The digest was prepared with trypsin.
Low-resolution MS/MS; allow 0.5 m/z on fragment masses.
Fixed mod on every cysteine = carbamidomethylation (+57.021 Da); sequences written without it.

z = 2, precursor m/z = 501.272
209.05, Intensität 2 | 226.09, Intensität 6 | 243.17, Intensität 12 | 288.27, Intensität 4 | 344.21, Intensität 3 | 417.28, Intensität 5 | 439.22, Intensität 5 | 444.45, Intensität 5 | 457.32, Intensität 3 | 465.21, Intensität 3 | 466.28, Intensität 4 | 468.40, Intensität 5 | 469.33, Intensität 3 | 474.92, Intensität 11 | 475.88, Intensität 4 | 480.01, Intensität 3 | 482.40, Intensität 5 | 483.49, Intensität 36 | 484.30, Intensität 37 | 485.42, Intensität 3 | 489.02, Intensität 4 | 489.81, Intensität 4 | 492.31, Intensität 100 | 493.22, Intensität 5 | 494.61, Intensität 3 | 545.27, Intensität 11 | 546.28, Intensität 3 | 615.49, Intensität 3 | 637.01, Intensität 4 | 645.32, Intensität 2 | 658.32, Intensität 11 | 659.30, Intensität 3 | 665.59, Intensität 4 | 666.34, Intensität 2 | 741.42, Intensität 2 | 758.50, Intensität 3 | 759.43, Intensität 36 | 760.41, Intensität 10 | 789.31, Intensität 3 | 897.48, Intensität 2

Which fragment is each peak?
288.27 is y2 +LR, 417.28 is y3 +E, 545.27 is y4 +Q, 658.32 is y5 +L, 759.43 is y6 +T, 444.45 is y7²⁺ +Q, 243.17 is b2 +NQ, 344.21 is b3 +T, 457.32 is b4 +L, 741.42 is y6-H2O, 226.09 is b2-NH3, 439.22 is b4-H2O, 492.31 is precursor-H2O²⁺, 546.28 is y4 isotope, 659.30 is y5 isotope, 760.41 is y6 isotope

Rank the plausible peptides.
#1 NQTLQELR, probability 0.99

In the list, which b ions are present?
b2, b3 and b4.

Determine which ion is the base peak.
Peak at m/z 492.31, assigned precursor-H2O²⁺: the whole peptide after loss of water.

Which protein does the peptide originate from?
Tropomodulin (A0A8W8NUX9), residues 328 to 335 (shared; other genes: 9).

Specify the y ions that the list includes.
y2, y3, y4, y5, y6 and y7.